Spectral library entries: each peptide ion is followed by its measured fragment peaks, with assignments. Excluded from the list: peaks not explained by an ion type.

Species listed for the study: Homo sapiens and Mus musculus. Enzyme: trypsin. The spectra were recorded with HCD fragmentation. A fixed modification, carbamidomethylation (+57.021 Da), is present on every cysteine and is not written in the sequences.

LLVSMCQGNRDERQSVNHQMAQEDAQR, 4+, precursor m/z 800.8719
992.107 Th / 100 <y25^3>
199.180 Th / 58 <a2>
959.082 Th / 46 <y24^3>
796.867 Th / 44 <p-17^4 13C>
227.174 Th / 43 <b2>
948.414 Th / 41 <y8>
1063.007 Th / 40 <b18^2>
817.382 Th / 37 <y7>
751.693 Th / 36 <b19^3>
796.616 Th / 35 <p-17^4>
746.348 Th / 30 <y6>
994.471 Th / 27 <b17^2>
374.215 Th / 23 <y3>
1029.805 Th / 21 <y26^3>
986.438 Th / 21 <b9-17>
110.071 Th / 19 <imm. H>
642.963 Th / 17 <y16^3>
795.370 Th / 15 <b20^3>
930.413 Th / 15 <y8-18>
1274.607 Th / 14 <b11>
1076.478 Th / 12 <y9>
529.738 Th / 11 <y9-18^2>
618.283 Th / 11 <y5>
744.832 Th / 11 <y25^4 13C2>
963.938 Th / 10 <y16^2>
744.579 Th / 10 <y25^4 13C>
819.049 Th / 10 <b21^3>
709.008 Th / 10 <b18^3>
886.395 Th / 6 <y22^3>
625.311 Th / 6 <b16^3>
744.327 Th / 6 <y25^4>
489.243 Th / 6 <y4>
Probability: 99%